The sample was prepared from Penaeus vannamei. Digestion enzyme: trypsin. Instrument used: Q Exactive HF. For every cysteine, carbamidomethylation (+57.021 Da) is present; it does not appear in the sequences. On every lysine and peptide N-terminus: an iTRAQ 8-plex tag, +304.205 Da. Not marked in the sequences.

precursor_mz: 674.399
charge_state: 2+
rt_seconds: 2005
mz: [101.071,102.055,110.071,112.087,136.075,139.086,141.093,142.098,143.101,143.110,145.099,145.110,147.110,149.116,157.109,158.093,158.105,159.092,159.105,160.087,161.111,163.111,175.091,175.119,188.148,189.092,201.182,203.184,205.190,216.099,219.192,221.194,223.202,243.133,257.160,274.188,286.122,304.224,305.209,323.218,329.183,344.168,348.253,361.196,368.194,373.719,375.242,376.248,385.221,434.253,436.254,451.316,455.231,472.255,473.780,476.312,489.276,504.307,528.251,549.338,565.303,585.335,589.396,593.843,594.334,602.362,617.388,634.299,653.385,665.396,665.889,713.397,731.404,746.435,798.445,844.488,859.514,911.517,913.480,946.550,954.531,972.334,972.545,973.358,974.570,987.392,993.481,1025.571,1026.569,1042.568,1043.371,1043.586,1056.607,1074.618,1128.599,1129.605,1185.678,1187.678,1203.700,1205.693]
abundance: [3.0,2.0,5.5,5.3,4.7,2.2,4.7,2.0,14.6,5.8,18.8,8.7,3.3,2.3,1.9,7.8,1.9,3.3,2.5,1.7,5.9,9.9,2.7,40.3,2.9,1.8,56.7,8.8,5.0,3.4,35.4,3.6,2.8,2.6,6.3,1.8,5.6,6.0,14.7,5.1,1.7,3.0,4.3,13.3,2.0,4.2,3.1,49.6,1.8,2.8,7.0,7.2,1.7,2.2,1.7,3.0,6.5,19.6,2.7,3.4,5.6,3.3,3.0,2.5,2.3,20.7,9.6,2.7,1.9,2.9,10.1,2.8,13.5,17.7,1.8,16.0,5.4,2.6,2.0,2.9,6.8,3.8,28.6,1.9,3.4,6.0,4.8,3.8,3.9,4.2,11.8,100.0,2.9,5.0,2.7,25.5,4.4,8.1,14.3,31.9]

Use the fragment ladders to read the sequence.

Converting the precursor at m/z 674.399 (2+) to neutral mass gives 1346.783 Da.

Reading the y ions from the C-terminus, with water plus a proton (19.018) as the start:
y1 175.119: +156.101 = R
y2 274.188: +99.069 = V
y4 489.276: +215.088 = a gap that could be N + T, or Q + S
y5 602.362: +113.086 = L/I
y6 731.404: +129.042 = E
y7 844.488: +113.084 = L/I
y8 972.545: +128.057 = Q
From the final y ion to the full peptide (MH+): 375.25 = A with the terminal +304.21

b series, reading in from the N-terminus, initial value a proton (1.007):
b1 376.248: +375.241 = A with the terminal +304.21
b2 504.307: +128.059 = Q
b3 617.388: +113.081 = L/I
b4 746.435: +129.047 = E
b5 859.514: +113.079 = L/I
b6 946.550: +87.036 = S
b7 1074.618: +128.068 = Q
Between the last b ion and the whole peptide (MH+ - H2O): 255.16 = a gap that could be R + V

For the matched peptide, AQLELSQVR, the calculated mass is 1346.782 Da. Caveat: nothing in these steps tells L from I.

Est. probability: 99%
Annotated peaks:
101.071: imm. Q
102.055: imm. E
112.087: imm. R-NH3
157.109: y1-H2O
158.093: y1-NH3
175.119: y1
257.160: y2-NH3
274.188: y2
329.183: internal LSQ
348.253: a1
376.248: b1
385.221: y3-NH3
472.255: y4-NH3
476.312: a2
489.276: y4
504.307: b2
585.335: y5-NH3
589.396: a3
602.362: y5
617.388: b3
665.396: prec-H2O^2
665.889: prec-NH3^2
713.397: y6-H2O
731.404: y6
746.435: b4
844.488: y7
859.514: b5
946.550: b6
954.531: y8-H2O
972.545: y8
1056.607: b7-H2O
1074.618: b7